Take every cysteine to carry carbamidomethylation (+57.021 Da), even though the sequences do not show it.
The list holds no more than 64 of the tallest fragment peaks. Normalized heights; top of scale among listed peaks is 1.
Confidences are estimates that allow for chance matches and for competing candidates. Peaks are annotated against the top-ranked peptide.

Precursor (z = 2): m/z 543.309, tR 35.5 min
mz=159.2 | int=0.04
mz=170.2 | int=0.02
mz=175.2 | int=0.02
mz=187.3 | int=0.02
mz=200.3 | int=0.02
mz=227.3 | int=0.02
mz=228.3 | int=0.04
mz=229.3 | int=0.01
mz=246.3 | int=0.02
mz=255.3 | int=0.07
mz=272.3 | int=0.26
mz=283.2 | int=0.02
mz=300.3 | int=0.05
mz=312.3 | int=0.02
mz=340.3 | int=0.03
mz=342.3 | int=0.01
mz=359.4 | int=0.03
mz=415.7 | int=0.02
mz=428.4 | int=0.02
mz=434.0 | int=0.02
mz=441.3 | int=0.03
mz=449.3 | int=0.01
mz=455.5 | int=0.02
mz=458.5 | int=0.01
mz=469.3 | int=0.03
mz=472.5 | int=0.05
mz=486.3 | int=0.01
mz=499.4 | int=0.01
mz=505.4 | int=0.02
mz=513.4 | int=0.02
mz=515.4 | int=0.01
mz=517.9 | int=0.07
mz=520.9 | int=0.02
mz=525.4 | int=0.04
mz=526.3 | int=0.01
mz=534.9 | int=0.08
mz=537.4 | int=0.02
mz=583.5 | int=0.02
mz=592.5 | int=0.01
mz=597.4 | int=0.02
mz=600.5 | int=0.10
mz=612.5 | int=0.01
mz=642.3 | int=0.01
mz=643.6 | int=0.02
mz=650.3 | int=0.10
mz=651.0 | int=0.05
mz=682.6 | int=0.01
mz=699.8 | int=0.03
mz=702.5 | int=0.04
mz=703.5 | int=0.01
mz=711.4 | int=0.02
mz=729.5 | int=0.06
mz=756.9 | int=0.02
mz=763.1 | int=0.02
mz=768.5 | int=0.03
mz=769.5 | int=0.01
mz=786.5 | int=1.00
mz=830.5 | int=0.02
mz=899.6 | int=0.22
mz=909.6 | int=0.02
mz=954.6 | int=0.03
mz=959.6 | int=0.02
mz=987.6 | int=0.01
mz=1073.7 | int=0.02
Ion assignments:
- y3, 359.4
- y4, 472.5
- y5, 600.5
- y6, 729.5
- y7, 786.5
- y8, 899.6
- b2, 300.3
- y2-H2O, 228.3
- y6-H2O, 711.4
- y7-H2O, 768.5
- y8-H2O++, 441.3
- b4-NH3, 469.3
- a2, 272.3
Best candidate: WIGEQLLAR
Confidence: almost certain
Formula: C50H80N14O13; Calculated mass: 1084.6029 Da; Share of listed intensity explained: 60%; Bonds covered: 6 of 8; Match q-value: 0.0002; Precursor neutral mass: 1084.603 Da; Order not shown by the fragments: L7-R9

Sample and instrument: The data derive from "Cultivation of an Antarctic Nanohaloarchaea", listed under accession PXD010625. The proteins underwent trypsin digestion. Spectra from Orbitrap Fusion Lumos. MS2 resolution: low (0.5 m/z tolerance).